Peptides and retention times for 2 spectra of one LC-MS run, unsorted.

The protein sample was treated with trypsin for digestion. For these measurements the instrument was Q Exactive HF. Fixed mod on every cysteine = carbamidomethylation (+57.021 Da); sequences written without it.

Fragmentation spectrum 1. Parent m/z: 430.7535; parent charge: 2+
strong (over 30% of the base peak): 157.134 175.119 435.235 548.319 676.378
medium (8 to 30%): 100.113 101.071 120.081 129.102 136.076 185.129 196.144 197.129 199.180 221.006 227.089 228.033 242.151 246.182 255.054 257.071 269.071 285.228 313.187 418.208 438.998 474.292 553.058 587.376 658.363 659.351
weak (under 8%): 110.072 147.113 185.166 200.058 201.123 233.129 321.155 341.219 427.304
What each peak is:
m/z 175.12: y1 +R
m/z 435.24: y3 +PY
m/z 548.32: y4 +L
m/z 676.38: y5 +Q
m/z 185.13: b2 +AL
m/z 313.19: b3 +Q
m/z 321.16: y2-NH3
m/z 418.21: y3-NH3
m/z 659.35: y5-NH3
m/z 157.13: a2
m/z 242.15: internal LQ
m/z 101.07: imm. Q
m/z 136.08: imm. Y
Likeliest peptide: ALQLPYR
Chance of being right: 0.95
Alternative assignments: -
Retention time: 43.0 min

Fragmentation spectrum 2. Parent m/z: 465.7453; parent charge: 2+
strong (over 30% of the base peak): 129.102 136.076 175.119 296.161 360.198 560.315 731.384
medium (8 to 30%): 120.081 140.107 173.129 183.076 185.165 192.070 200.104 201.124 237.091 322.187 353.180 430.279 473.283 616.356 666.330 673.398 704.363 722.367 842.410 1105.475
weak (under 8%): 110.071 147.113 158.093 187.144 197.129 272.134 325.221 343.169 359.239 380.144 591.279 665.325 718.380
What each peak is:
m/z 175.12: y1 +R
m/z 359.24: y3 +AI
m/z 430.28: y4 +A
m/z 616.36: y5 +W
m/z 731.38: y6 +D
m/z 200.10: b2 +AQ
m/z 158.09: y1-NH3
m/z 842.41: y7-NH3
m/z 183.08: b2-NH3
Likeliest peptide: AQDWAAIR
Chance of being right: 0.99
Alternative assignments: -
Retention time: 40.9 min